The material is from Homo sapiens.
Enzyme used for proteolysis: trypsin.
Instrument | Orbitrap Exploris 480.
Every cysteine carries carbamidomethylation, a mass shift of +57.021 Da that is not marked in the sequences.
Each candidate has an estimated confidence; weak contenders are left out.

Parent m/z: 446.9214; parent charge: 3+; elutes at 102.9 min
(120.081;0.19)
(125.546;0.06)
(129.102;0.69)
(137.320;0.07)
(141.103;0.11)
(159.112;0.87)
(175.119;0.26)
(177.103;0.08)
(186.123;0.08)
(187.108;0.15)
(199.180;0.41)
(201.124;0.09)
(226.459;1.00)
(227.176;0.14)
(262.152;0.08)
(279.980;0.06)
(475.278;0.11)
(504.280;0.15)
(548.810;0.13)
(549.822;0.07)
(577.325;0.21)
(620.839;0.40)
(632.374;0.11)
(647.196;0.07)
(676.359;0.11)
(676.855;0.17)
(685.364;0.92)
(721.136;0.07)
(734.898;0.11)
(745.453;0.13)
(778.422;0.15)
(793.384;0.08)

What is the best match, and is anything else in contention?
{"GKGFGFIKLESR": "99%"}

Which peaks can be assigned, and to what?
175.119 -> y1, 577.325 -> y10++, 120.081 -> immonium F, 504.280 -> y4, 745.453 -> y6, 548.810 -> y9++, 632.374 -> y5, 475.278 -> y8++, 186.123 -> b2, 262.152 -> y2

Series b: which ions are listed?
b2.